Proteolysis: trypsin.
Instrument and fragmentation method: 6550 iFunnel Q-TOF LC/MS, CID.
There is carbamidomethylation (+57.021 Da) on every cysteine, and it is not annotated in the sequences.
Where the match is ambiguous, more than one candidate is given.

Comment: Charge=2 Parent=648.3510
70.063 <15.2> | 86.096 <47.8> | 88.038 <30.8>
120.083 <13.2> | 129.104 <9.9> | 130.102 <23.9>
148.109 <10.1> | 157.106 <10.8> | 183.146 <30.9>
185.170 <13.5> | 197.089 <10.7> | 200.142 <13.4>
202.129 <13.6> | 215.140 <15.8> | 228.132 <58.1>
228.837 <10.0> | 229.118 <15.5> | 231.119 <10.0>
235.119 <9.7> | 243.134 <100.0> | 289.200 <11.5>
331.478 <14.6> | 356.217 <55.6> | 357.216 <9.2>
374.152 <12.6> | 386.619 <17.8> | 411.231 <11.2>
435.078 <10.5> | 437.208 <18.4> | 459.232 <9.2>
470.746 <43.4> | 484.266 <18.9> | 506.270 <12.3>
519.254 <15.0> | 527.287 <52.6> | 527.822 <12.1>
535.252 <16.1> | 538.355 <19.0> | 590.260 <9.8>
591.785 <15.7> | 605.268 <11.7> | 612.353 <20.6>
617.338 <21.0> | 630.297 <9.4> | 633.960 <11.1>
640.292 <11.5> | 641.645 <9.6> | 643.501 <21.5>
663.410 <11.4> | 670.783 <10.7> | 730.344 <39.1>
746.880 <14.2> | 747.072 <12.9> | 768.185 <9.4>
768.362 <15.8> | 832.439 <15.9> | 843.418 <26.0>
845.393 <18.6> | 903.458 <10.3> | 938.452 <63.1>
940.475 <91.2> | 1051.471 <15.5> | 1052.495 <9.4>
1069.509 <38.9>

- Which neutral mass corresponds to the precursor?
  Taking the proton mass 1.00728 off the m/z and then multiplying by 2 gives 1294.687 Da.

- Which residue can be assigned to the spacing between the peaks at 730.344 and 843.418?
  Here the gap is 113.074, a match for leucine or isoleucine (L/I) with its residue mass of 113.084.

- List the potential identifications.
  IEIPLPNEQSR
Match confidence: high, 99%

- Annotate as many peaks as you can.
  y4 at 519.254; y6 at 730.344; y7 at 843.418; y8 at 940.475; y8^2 at 470.746; y9^2 at 527.287; b2 at 243.134; b3 at 356.217; b6 at 663.410; a2 at 215.140; immonium P at 70.063; immonium L/I at 86.096

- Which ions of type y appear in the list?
  y4, y6, y7, y8 and y9.

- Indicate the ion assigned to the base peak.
  m/z 243.134 is b2: the first 2 residues (IE), charge 1+.